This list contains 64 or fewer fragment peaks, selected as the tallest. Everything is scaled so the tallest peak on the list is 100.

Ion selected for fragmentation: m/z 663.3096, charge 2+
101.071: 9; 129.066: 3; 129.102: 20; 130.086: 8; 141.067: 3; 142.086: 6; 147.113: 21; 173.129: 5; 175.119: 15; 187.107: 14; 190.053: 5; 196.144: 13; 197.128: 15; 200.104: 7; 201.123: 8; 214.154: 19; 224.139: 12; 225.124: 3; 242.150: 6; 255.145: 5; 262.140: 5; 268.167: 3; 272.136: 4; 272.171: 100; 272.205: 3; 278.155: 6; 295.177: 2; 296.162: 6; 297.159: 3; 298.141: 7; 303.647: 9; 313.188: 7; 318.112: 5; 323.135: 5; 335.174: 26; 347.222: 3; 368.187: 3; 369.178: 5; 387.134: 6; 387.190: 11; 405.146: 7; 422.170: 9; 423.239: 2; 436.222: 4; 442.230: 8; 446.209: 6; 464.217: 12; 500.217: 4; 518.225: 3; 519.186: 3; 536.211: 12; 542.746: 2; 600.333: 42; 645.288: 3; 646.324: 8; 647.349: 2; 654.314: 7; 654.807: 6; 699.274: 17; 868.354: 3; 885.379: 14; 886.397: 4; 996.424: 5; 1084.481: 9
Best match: QLAQK[Carboxymethyl]YNC[Carbamidomethyl]DK
Conf.: 75%
Close rivals: something unlisted [25%]
Peak identities: y1 at 147.113 | y1-H2O at 129.102 | a2 at 214.154 | y5 at 699.274 | y6 at 885.379 | b2-H2O at 224.139 | y4 at 536.211 | K[Carboxymethyl]YN internal at 464.217 | b6-NH3 2+ at 387.190 | y8 at 1084.481 | a1 at 101.071 | y3 at 422.170 | y1-NH3 at 130.086 | p-H2O 2+ at 654.314 | b3 at 313.188 | y3-NH3 at 405.146 | b3-NH3 at 296.162 | b2 at 242.150 | p-NH3 2+ at 654.807 | y2 at 262.140 | y4-NH3 at 519.186 | b2-NH3 at 225.124 | y6-NH3 at 868.354 | b4-H2O at 423.239 | b3-H2O at 295.177 | y8 2+ at 542.746

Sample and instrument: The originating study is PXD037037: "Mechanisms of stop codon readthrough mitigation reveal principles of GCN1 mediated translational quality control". Organisms in this study: Caenorhabditis elegans and Homo sapiens. The proteins had been digested by trypsin. Spectra were acquired by HCD fragmentation; the instrument was Q Exactive HF.